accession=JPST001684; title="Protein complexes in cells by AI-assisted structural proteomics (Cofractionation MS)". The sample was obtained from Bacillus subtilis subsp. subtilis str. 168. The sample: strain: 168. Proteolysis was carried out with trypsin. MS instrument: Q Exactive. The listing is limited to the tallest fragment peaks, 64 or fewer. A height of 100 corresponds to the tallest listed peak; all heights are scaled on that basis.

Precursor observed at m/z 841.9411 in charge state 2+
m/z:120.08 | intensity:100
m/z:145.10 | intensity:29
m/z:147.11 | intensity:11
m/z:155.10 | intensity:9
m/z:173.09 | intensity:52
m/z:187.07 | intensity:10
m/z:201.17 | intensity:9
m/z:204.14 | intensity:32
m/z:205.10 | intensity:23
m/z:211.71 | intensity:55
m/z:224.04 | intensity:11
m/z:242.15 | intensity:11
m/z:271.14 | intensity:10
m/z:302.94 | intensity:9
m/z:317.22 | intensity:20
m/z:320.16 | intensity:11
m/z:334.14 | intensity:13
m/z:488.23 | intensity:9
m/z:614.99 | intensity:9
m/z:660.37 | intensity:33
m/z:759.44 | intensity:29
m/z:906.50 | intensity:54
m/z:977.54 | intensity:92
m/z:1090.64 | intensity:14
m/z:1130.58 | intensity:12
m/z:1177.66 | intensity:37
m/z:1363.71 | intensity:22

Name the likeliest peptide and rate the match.
TAFGESLAFVNTQLGK
Posterior probability: 99%
Not ruled out: none in contention

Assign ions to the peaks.
120.08 Imm-F | 977.54 y9+ | 906.50 y8+ | 173.09 b2+ | 1177.66 y11+ | 660.37 y6+ | 204.14 y2+ | 759.44 y7+ | 145.10 a2+ | 205.10 internal FG | 1363.71 y13+ | 317.22 y3+ | 1090.64 y10+ | 334.14 internal FGE | 147.11 y1+ | 320.16 b3+ | 242.15 internal QL | 187.07 internal GE

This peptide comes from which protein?
1-pyrroline-5-carboxylate dehydrogenase (rocA, P39634), residues 20 to 35.

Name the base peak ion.
m/z 120.08 is assigned as Imm-F, that is, the immonium ion of phenylalanine.